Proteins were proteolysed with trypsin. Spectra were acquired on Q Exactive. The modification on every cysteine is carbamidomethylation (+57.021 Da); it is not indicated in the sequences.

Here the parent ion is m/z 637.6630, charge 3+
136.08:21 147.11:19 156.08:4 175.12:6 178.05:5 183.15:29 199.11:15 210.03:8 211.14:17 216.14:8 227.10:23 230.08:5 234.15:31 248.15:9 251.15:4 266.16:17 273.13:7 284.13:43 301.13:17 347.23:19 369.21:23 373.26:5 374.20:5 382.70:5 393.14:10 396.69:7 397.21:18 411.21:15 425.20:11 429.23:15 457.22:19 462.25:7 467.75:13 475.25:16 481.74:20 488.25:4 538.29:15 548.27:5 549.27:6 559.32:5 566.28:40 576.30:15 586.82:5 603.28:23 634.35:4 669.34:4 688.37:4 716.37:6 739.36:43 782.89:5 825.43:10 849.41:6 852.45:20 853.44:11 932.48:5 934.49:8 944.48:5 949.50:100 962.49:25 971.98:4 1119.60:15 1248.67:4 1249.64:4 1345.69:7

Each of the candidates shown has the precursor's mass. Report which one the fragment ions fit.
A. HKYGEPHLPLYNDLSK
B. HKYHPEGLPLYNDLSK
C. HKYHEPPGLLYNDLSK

The answer is B.

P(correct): 0.99
Interpreted peaks: 136.08 Imm-Y, 147.11 y1, 183.15 internal LP-CO, 199.11 internal PE-CO, 211.14 internal LP, 216.14 y2-H2O, 227.10 internal PE, 230.08 internal ND, 234.15 y2, 248.15 b2-H2O, 266.16 b2, 284.13 internal PEG, 347.23 y3, 374.20 internal PLY, 393.14 internal YND, 396.69 b6^2+, 397.21 internal PEGL, 411.21 b3-H2O, 425.20 b7^2+, 429.23 b3, 462.25 y4, 475.25 y8^2+, 481.74 b8^2+, 488.25 internal PLYN, 538.29 a4, 548.27 b4-H2O, 566.28 b4, 576.30 y5, 586.82 b10^2+, 603.28 internal PLYND, 716.37 b12-H2O^2+, 739.36 y6, 782.89 b13^2+, 849.41 b7, 852.45 y7, 932.48 y8-NH3, 934.49 a8, 944.48 b8-H2O, 949.50 y8, 962.49 b8, 1119.60 y10, 1345.69 y12